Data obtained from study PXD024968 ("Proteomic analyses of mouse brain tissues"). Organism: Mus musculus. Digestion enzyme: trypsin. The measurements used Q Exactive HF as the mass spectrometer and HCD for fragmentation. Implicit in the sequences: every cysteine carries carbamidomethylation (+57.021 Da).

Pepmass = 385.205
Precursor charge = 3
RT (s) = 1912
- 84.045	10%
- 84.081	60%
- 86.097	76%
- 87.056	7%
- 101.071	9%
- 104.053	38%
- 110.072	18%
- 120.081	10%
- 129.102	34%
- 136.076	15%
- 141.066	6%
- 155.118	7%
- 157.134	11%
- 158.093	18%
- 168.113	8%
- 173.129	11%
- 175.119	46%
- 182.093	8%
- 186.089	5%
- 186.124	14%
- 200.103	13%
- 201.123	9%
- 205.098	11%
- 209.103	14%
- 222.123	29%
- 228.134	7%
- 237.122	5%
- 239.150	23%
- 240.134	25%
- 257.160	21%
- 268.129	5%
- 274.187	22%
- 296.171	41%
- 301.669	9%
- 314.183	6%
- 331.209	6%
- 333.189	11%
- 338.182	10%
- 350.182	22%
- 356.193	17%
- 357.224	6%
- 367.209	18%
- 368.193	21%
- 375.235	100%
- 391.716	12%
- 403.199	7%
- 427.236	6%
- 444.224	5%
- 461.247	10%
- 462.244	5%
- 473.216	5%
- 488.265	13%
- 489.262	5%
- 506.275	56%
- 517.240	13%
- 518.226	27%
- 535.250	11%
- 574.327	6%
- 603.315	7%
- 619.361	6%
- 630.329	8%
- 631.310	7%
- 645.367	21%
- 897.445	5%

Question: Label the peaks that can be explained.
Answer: y1 +R at 175.119, y2 +V at 274.187, y3 +T at 375.235, y4 +M at 506.275, y5 +I at 619.361, y7 +YD at 897.445, b2 +QK at 257.160, b4 +YD at 535.250, b4++ at 268.129, y1-NH3 at 158.093, y3-H2O at 357.224, y4-H2O at 488.265, y5-NH3++ at 301.669, b2-H2O at 239.150, b2-NH3 at 240.134, b2-H2O++ at 120.081, b3-NH3 at 403.199, b4-H2O at 517.240, b4-NH3 at 518.226, b5-H2O at 630.329, b5-NH3 at 631.310, a1 at 101.071, int. TV-CO at 173.129, int. TV at 201.123, imm(Q-NH3) at 84.045, imm(K-NH3) at 84.081, imm(L/I) at 86.097, imm(M) at 104.053, imm(Y) at 136.076

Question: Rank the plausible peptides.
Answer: QKYDIMTVR (0.99)
Probably mixed in: NALAHALQSAR [z=3] - b2 at 186.089, y3 at 333.189, y4 at 461.247, y5 at 574.327, y6 at 645.367